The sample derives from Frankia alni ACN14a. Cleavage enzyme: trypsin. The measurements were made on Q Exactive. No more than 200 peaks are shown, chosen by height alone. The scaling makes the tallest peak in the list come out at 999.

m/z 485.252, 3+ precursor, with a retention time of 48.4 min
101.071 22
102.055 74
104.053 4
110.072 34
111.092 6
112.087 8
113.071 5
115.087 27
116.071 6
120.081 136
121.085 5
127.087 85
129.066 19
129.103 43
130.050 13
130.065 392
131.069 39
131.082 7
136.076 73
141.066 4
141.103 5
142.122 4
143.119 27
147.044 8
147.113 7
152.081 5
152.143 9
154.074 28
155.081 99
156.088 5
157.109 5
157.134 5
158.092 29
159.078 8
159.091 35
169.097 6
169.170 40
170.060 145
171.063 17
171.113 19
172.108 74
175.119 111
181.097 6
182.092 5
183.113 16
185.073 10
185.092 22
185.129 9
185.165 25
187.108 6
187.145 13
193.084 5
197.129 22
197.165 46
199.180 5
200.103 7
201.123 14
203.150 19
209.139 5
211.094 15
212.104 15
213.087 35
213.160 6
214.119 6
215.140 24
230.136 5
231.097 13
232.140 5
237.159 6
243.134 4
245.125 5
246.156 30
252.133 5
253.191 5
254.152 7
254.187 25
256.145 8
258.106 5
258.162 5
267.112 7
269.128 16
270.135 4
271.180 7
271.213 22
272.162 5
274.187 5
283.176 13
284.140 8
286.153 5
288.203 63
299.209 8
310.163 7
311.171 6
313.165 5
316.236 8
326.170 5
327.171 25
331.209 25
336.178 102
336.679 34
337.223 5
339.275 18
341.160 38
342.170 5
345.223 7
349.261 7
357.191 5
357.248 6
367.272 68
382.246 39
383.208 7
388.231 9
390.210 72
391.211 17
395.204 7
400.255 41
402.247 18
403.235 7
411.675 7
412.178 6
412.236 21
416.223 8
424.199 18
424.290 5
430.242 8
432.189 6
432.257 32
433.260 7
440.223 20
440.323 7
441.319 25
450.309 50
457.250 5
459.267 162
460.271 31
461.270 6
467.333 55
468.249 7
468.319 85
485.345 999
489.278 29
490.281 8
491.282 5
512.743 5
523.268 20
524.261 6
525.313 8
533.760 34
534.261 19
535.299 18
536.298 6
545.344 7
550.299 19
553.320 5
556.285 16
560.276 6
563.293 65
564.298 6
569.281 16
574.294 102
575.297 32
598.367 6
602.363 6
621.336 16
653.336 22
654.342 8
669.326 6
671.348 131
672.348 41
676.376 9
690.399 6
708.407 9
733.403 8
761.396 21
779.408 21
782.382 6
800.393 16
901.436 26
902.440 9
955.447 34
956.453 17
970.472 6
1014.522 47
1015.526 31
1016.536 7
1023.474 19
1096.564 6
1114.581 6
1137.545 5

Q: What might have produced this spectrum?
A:
1. GPWVLTEPDGGVAR	99%

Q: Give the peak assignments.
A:
102.055	Imm-E
112.087	Imm-R-NH3
127.087	a2
155.081	b2
157.109	y1-H2O
158.092	y1-NH3
159.091	Imm-W
175.119	y1
214.119	int(GGV)
230.136	y5++
246.156	y2
313.165	a3
327.171	y7-H2O++
336.178	y7++
336.679	y7++ M+1
341.160	b3
345.223	y3
383.208	int(PWV)
402.247	y4
459.267	y5
460.271	y5 M+1
461.270	y5 M+2
535.299	b5-H2O
536.298	b5-H2O M+1
556.285	y6-H2O
574.294	y6
575.297	y6 M+1
653.336	y7-H2O
654.342	y7-H2O M+1
671.348	y7
672.348	y7 M+1
782.382	y8-H2O
800.393	y8
901.436	y9
902.440	y9 M+1
1014.522	y10
1015.526	y10 M+1
1016.536	y10 M+2
1096.564	y11-NH3

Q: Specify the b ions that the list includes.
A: b2 and b3.

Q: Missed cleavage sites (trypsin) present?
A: No missed cleavages.

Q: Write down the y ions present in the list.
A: y1, y2, y3, y4, y5, y6, y7, y8, y9 and y10.